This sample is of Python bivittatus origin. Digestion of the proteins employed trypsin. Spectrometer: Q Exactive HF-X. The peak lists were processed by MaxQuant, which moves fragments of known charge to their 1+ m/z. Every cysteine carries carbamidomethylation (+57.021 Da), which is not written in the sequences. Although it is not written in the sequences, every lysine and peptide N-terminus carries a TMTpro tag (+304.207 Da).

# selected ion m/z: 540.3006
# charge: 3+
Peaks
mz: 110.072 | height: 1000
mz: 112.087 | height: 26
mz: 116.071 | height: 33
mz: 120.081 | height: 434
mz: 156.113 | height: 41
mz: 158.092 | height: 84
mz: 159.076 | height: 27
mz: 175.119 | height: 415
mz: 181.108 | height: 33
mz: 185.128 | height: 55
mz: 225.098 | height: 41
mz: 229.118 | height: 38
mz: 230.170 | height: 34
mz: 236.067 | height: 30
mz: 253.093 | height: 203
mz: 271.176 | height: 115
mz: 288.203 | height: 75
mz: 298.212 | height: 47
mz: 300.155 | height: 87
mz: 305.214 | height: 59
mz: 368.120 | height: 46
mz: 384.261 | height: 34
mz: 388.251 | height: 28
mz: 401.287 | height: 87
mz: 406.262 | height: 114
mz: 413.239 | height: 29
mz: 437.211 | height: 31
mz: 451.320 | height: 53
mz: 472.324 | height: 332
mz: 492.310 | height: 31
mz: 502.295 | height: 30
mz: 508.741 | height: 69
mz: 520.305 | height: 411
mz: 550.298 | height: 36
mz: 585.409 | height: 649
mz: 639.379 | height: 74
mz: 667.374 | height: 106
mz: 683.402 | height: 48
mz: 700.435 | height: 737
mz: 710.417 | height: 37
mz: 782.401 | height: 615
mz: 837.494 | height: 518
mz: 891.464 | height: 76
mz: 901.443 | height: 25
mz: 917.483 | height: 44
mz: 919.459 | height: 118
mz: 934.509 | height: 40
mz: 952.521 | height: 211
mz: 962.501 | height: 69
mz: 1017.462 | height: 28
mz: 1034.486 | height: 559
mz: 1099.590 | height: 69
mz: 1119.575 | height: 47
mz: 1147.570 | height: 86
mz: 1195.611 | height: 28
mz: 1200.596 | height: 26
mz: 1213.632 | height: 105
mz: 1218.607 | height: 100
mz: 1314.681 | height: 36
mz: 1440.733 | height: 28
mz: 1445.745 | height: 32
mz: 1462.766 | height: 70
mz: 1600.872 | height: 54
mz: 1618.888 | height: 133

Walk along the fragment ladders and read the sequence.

Neutral mass 1617.880 Da (precursor m/z 540.3006, 3+).

The y-ion series, read from the C-terminus, with a start of 19.018 (water plus a proton):
y1 175.119: +156.101 = R
y2 288.203: +113.084 = L/I
y3 401.287: +113.084 = L/I
y4 472.324: +71.037 = A
y5 585.409: +113.085 = L/I
y6 700.435: +115.026 = D
y7 837.494: +137.059 = H
y8 952.521: +115.027 = D
y9 1099.590: +147.069 = F
y10 1213.632: +114.042 = N
Mass difference, last y ion to MH+: 405.26 = T with the terminal +304.21

b ions: N-terminus first, starting mass one proton (1.007):
b1 406.262: +405.255 = T with the terminal +304.21
b2 520.305: +114.043 = N
b3 667.374: +147.069 = F
b4 782.401: +115.027 = D
b5 919.459: +137.058 = H
b6 1034.486: +115.027 = D
b7 1147.570: +113.084 = L/I
b8 1218.607: +71.037 = A
Step from the last b ion to MH+ less water: 382.27 = unidentified residues

Peptide matched to the spectrum: TNFDHDIALLR, computed mass 1617.880 Da. Note that the steps do not separate L from I.

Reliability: 0.99
Peak labels: imm. H (110.072), imm. R-17 (112.087), imm. F (120.081), y1-17 (158.092), y1 (175.119), internal IA (185.128), internal DH-28 (225.098), internal DI (229.118), internal DH (253.093), y2-17 (271.176), y2 (288.203), internal IAL (298.212), internal DIA (300.155), cleaved tag (305.214), internal DHD (368.120), y3-17 (384.261), y3 (401.287), b1 (406.262), internal DIAL (413.239), internal HDIA (437.211), y4 (472.324), a2 (492.310), b2-18 (502.295), b6-18(2+) (508.741), b2 (520.305), y9(2+) (550.298), y5 (585.409), a3 (639.379), b3 (667.374), y6-17 (683.402), y6 (700.435), b4 (782.401), y7 (837.494), a5 (891.464), b5-18 (901.443), b5 (919.459), y8-18 (934.509), y8 (952.521), b6-17 (1017.462), b6 (1034.486), y9 (1099.590), a7 (1119.575), b7 (1147.570), y10-18 (1195.611), b8-18 (1200.596), y10 (1213.632), b8 (1218.607), precursor (1618.888)